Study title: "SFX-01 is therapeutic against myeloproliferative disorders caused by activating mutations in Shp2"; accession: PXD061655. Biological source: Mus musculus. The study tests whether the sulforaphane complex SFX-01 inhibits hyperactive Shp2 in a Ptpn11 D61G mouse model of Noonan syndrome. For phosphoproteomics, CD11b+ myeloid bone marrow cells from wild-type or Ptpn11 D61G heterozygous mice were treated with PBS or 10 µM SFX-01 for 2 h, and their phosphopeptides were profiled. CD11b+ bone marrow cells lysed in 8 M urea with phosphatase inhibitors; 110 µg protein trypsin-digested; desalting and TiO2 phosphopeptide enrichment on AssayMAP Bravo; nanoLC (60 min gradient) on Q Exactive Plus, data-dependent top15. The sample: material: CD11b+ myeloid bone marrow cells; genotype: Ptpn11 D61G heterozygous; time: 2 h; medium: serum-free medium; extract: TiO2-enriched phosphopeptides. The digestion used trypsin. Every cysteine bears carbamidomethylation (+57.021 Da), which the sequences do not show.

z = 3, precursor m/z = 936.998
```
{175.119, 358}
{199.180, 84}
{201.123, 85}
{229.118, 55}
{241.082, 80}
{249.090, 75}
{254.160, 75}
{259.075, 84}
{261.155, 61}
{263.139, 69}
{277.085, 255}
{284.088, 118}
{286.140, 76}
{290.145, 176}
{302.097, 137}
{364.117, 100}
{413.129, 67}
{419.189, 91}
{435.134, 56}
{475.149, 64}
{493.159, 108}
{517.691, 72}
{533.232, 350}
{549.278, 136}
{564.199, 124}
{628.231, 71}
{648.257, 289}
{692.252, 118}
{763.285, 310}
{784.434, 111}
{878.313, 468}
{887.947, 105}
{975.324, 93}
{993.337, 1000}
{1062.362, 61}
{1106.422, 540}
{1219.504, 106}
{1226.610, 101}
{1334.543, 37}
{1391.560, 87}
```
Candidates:
#1 M(+15.99)ESEAGADDS(+79.97)AEEGDLLDDDDNEDR: very high
Modified residues: oxidation on M1 and phosphorylation on S10; Elemental formula: C103H158N29O59PS; Monoisotopic mass: 2807.9713 Da; Share of listed intensity explained: 81%; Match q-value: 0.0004; From protein: Heterogeneous nuclear ribonucleoproteins C1/C2 (Hnrnpc, Q9Z204); Neutral mass: 2807.972 Da
Fragment annotation:
```
{175.119, 358} y1
{199.180, 84} n/a
{201.123, 85} DL-CO internal
{229.118, 55} DL internal
{241.082, 80} n/a
{249.090, 75} a2
{254.160, 75} n/a
{259.075, 84} b2-H2O
{261.155, 61} n/a
{263.139, 69} n/a
{277.085, 255} b2
{284.088, 118} n/a
{286.140, 76} GDL internal
{290.145, 176} y2
{302.097, 137} ADD internal
{364.117, 100} b3
{413.129, 67} n/a
{419.189, 91} y3
{435.134, 56} n/a
{475.149, 64} b4-H2O
{493.159, 108} b4
{517.691, 72} n/a
{533.232, 350} y4
{549.278, 136} n/a
{564.199, 124} b5
{628.231, 71} n/a
{648.257, 289} y5
{692.252, 118} b7
{763.285, 310} y6
{784.434, 111} n/a
{878.313, 468} y7
{887.947, 105} n/a
{975.324, 93} y8-H2O
{993.337, 1000} y8
{1062.362, 61} b11-H3PO4
{1106.422, 540} y9
{1219.504, 106} y10
{1226.610, 101} n/a
{1334.543, 37} y11
{1391.560, 87} y12
```